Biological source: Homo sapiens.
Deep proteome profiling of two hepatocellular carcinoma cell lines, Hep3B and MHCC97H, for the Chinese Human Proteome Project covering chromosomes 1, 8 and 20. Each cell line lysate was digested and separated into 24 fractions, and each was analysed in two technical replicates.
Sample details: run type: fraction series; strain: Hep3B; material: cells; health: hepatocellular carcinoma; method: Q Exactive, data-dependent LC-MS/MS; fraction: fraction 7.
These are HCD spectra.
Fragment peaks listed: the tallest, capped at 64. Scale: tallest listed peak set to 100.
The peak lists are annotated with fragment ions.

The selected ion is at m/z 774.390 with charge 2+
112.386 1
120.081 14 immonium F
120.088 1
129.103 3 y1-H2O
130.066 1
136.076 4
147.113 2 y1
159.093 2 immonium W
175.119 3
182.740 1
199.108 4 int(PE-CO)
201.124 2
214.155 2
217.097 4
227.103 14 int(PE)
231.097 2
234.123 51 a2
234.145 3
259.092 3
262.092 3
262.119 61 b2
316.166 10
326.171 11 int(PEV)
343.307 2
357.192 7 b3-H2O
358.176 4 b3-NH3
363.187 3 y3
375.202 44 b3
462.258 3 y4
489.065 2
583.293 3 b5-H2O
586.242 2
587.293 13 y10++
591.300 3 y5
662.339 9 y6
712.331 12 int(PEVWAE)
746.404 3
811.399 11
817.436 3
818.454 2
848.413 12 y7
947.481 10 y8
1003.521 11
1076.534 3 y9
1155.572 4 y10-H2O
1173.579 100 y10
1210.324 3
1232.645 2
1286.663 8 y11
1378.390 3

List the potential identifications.
NFIPEVWAEVSEK
Confidence: 99%

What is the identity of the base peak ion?
The ion y10 gives the peak at m/z 1173.579; it corresponds to the last 10 residues (PEVWAEVSEK), charge 1+.

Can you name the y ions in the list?
y1, y3, y4, y5, y6, y7, y8, y9, y10 and y11.

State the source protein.
Serine/threonine-protein kinase Chk2 (CHEK2, O96017), residues 446 to 458.

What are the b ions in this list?
b2 and b3.